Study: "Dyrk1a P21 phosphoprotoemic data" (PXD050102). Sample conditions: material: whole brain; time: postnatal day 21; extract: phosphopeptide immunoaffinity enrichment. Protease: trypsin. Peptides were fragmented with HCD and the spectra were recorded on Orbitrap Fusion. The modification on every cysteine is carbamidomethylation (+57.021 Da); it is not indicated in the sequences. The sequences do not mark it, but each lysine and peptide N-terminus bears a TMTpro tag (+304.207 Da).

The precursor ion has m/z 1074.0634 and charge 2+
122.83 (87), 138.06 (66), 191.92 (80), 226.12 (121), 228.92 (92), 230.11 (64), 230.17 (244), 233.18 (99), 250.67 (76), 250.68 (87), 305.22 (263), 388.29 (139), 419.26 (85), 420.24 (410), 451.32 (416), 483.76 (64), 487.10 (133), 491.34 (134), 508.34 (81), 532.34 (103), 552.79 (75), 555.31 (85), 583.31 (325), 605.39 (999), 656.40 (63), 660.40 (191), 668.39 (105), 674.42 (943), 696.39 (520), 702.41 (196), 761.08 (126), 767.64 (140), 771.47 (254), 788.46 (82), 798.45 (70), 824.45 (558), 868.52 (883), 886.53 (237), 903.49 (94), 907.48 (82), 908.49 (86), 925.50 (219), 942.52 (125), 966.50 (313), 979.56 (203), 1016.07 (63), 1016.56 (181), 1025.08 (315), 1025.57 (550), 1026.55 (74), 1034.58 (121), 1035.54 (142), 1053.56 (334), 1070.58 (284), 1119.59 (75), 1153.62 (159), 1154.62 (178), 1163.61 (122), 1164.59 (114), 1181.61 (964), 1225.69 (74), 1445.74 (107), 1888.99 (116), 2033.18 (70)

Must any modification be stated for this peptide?
Yes. On the peptide: phosphorylation on S10.

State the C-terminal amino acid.
K = lysine.

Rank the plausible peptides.
DYLQTQQPPS[Phospho]PGK
Confidence: secure, 99%

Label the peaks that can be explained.
y3+ = 605.39, b7+ = 1181.61, y4-H3PO4+ = 674.42, y6-H3PO4+ = 868.52, b4+ = 824.45, b3+ = 696.39, y1+ = 451.32, b1+ = 420.24, b6+ = 1053.56, b2+ = 583.31, y6+ = 966.50, tag ion = 305.22, y5-H3PO4+ = 771.47, b5+ = 925.50, a7+ M+1 = 1154.62, a7+ = 1153.62, b6-H2O+ = 1035.54, b7-H2O+ = 1163.61, internal-QP = 226.12, b7-NH3+ = 1164.59, a3+ = 668.39, b5-H2O+ M+1 = 908.49, a2+ = 555.31, b5-H2O+ = 907.48, y2+ = 508.34, y9-H3PO4+ = 1225.69, internal-QT = 230.11, y6++ = 483.76